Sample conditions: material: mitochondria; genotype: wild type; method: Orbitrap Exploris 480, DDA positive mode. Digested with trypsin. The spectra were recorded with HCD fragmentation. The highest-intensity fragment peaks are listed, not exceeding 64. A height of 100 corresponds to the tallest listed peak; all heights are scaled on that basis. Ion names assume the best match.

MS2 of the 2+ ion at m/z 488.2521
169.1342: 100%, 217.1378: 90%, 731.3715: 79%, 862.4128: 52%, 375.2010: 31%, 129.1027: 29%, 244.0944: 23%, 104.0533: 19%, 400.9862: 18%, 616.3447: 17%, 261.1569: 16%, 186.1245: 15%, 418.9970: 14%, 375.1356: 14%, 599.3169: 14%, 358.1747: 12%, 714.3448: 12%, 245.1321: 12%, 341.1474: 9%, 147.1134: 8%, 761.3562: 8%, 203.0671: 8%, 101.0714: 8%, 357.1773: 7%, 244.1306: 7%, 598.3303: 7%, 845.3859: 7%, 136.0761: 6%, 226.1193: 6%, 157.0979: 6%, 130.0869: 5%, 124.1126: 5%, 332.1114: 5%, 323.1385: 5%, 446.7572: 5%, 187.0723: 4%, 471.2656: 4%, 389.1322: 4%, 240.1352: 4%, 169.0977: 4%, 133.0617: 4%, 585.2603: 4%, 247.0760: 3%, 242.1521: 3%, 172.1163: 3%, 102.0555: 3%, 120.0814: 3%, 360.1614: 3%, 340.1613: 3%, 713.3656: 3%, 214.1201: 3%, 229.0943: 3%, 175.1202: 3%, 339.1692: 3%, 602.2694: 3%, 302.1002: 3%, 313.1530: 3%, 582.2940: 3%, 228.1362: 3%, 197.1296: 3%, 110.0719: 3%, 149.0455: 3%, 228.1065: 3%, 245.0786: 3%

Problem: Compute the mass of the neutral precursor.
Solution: Take the m/z, subtract 1.00728, multiply what remains by 2, and you get 974.490 Da.

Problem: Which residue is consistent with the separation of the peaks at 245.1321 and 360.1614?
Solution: The gap is 115.0293, which matches aspartate (D), residue mass 115.0269.

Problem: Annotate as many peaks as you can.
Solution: 147.1134 y1; 261.1569 y2; 375.2010 y3; 616.3447 y5; 731.3715 y6; 862.4128 y7; 245.1321 b2; 360.1614 b3; 129.1027 y1-H2O; 130.0869 y1-NH3; 244.1306 y2-NH3; 358.1747 y3-NH3; 599.3169 y5-NH3; 713.3656 y6-H2O; 714.3448 y6-NH3; 845.3859 y7-NH3; 217.1378 a2; 228.1362 int LN; 229.0943 int NN; 242.1521 int QL; 244.0944 int DQ; 247.0760 int MD; 357.1773 int DQL; 375.1356 int MDQ; 101.0714 immonium Q; 104.0533 immonium M

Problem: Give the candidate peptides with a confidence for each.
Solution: IMDQLNNK [very strong, 99%]

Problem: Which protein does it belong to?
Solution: Aminomethyltransferase, mitochondrial (GCV1, P48015), residues 301 to 308.

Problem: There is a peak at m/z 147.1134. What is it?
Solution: m/z 147.1134 = y1; the last residue (K), charge 1+.